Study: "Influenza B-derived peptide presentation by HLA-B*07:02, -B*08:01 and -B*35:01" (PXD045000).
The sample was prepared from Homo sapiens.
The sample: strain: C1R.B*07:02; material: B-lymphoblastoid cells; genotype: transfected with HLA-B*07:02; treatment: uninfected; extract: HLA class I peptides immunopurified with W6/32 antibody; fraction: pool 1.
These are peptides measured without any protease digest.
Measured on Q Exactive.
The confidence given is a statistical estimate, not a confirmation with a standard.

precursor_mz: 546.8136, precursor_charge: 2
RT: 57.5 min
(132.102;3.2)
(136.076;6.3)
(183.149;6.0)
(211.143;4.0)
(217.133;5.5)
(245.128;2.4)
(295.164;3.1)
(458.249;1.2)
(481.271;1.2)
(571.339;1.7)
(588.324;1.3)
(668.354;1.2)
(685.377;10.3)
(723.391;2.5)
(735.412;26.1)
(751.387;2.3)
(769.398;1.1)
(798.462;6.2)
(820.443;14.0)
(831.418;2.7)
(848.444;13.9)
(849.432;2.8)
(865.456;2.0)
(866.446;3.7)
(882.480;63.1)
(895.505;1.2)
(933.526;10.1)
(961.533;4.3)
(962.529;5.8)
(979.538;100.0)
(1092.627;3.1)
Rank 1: LPFGRLNYL 0.98
Modifications: none
Theoretical neutral mass: 1091.6128 Da
Precursor error: -0.1 ppm
Intensity explained: 83%
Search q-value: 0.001
Protein: Fas-activated serine/threonine kinase (FASTK, Q14296)
Protein's organism: Homo sapiens
Neutral mass: 1091.613 Da
Residues whose order the peaks leave open: G4-R5, L6-N7
Fragment matches: [(132.10, "y1"), (295.16, "y2"), (735.41, "y6"), (882.48, "y7"), (979.54, "y8"), (211.14, "b2"), (571.34, "b5"), (798.46, "b7"), (961.53, "b8"), (481.27, "b8++"), (865.46, "y7-NH3"), (183.15, "a2"), (933.53, "a8"), (1092.63, "p"), (217.13, "PF-CO internal"), (245.13, "PF internal"), (458.25, "PFGR internal"), (685.38, "PFGRLN internal"), (136.08, "imm Y")]